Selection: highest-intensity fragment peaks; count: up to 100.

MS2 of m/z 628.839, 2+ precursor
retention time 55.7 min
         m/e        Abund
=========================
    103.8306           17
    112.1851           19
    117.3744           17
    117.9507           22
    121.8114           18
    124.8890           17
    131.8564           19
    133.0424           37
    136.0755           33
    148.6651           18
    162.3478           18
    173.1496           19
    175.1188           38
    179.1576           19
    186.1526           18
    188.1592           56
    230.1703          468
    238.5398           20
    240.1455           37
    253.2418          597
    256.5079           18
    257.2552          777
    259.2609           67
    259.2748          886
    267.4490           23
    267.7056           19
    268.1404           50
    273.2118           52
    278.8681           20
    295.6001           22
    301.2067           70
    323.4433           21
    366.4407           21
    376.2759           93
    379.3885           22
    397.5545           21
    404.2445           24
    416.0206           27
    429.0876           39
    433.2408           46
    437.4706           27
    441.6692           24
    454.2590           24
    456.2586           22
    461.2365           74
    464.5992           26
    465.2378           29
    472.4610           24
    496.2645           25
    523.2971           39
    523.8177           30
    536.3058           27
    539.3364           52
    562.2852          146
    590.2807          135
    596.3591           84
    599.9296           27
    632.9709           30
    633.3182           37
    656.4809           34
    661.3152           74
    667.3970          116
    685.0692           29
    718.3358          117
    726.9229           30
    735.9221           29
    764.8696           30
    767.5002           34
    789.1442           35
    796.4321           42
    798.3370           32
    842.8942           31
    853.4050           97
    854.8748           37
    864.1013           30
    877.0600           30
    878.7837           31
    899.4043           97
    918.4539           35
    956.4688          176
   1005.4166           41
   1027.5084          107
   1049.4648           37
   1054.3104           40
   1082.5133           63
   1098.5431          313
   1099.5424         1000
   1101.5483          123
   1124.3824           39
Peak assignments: 230.1703 [intact tag], 956.4688 [y6+], 562.2852 [a3+], 590.2807 [b3+], 718.3358 [b5+], 667.3970 [y4+], 376.2759 [y1+], 596.3591 [y3+], 461.2365 [b2+], 661.3152 [b4+], 301.2067 [b1+], 273.2118 [a1+], 539.3364 [y2+], 433.2408 [a2+], 796.4321 [y5+], 133.0424 [imm. C(cam)], 633.3182 [a4+], 136.0755 [imm. Y]
Candidates, best first:
* [TMT6plex]-AC[Carbamidomethyl]EAGYK[TMT6plex], secure
PTMs: a TMT 6/10/11-plex tag on the N-terminus, carbamidomethylation on C2 and a TMT 6/10/11-plex tag on K7
Molecular formula: C49[13C]8H91N11[15N]2O16S
Bond coverage: 6 of 6
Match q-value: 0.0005
Protein's organism: Mytilus galloprovincialis
Observed mass: 1255.663 Da

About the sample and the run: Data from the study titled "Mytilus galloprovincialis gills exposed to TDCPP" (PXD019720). Sample from Mytilus galloprovincialis. Recorded for this sample: run type: fraction series; material: gills; mixed conditions: control, solvent control (acetone) and TDCPP 10 µg/L at 7 and 28 days; extract: high pH reversed-phase peptide fraction; fraction: fraction 3. The peptides come from proteins digested with trypsin. Data were collected on LTQ Orbitrap Elite.